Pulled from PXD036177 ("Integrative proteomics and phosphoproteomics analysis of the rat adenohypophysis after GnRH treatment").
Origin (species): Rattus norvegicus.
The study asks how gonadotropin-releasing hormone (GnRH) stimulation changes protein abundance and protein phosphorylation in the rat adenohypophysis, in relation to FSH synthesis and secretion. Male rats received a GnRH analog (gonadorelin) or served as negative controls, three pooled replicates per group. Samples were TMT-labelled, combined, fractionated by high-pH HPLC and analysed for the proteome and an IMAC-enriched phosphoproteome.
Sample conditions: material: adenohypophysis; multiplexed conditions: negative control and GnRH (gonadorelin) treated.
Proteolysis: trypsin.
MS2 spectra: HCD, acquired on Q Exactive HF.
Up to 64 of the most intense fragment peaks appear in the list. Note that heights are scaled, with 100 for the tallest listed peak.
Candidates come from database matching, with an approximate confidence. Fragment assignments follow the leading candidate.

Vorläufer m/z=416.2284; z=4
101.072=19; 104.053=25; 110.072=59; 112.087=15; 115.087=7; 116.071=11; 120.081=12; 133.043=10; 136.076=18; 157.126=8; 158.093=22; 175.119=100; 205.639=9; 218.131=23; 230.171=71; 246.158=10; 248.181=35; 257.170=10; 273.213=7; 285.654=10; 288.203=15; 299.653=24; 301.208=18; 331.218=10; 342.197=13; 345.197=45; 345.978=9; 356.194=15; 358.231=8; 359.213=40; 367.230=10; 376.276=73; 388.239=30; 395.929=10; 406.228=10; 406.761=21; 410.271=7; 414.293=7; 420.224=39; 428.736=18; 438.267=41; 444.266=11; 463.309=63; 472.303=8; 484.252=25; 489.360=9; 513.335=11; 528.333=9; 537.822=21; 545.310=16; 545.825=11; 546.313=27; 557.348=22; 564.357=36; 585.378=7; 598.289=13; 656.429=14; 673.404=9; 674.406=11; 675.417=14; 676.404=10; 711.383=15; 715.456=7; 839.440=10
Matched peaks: 376.276 y1 +K[TMT6plex] | 463.309 y2 +S | 564.357 y3 +T | 301.208 b1 +[TMT6plex]-A | 438.267 b2 +H | 299.653 b3^2 +C[Carbamidomethyl] | 711.383 b4 +I | 356.194 b4^2 | 839.440 b5 +Q | 420.224 b5^2 | 484.252 b6^2 +Q | 273.213 a1 | 410.271 a2 | 101.072 immonium Q | 104.053 immonium M | 110.072 immonium H | 133.043 immonium C(cam) | 230.171 tag ion
Peptide: [TMT6plex]-AHC[Carbamidomethyl]IQQMTSK[TMT6plex] 99%
Bonds covered: 9 of 9
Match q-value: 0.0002
Observed mass: 1660.884 Da
Stretches of unproven order: none